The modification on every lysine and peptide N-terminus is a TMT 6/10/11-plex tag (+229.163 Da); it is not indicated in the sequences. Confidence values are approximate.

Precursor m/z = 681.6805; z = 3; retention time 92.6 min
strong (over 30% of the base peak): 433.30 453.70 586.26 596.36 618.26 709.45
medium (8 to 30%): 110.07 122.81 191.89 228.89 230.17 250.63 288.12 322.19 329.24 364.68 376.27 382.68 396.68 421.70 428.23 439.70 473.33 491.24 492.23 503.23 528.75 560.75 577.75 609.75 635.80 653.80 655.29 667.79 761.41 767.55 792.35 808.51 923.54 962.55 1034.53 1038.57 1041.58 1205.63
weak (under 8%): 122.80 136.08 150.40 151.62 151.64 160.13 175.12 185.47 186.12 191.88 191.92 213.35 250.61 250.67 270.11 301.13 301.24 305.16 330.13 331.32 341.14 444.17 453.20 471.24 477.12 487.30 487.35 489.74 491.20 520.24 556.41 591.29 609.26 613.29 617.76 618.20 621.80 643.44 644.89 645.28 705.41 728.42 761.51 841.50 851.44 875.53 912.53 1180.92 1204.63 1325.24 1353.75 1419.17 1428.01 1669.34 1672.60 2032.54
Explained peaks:
  376.27 y1
  433.30 y2
  596.36 y3
  709.45 y4
  808.51 y5
  923.54 y6
  1038.57 y7
  492.23 b2
  655.29 b3
  792.35 b4
  396.68 b4++
  453.70 b5++
  503.23 b6++
  560.75 b7++
  618.26 b8++
  667.79 b9++
  428.23 b2-CH4SO
  591.29 b3-CH4SO
  609.26 b8-H2O++
  609.75 b8-NH3++
  301.13 internal YH
  330.13 internal VDD
  444.17 internal NVDD
  110.07 imm H
  136.08 imm Y
  230.17 whole tag
Putative peptide: M(+15.99)DYHNVDDVLYGK
Assignment confidence: 0.99
Mods: oxidation on M1
Matched intensity: 50%
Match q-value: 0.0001
Source protein: Phosphoribosylformylglycinamidine synthase subunit PurS (purS, A0A0E3CSI4)
Location: 29-41
Neutral mass: 2042.020 Da
Order not shown by the fragments: M1-D2
Likely co-fragmented peptide: VAAEQIAEFR (2+, m/z 681.88): y1 175.12, y2 322.19, b6 841.50, b7 912.53, y9 1034.53, b8 1041.58

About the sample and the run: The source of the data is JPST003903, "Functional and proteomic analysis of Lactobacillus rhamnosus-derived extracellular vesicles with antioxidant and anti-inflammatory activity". The biological material was derived from Lacticaseibacillus rhamnosus. Experimental condition: strain: BS-Pro-8 (KCTC 15876BP); material: bacterial vesicles (extracellular vesicles and cell-derived vesicles, pooled); method: TMT 6-plex, nano-LC C18, Orbitrap Exploris 480; tmt channels: extracellular vesicles and cell-derived vesicles. The protease used was trypsin. Spectra were acquired by HCD fragmentation.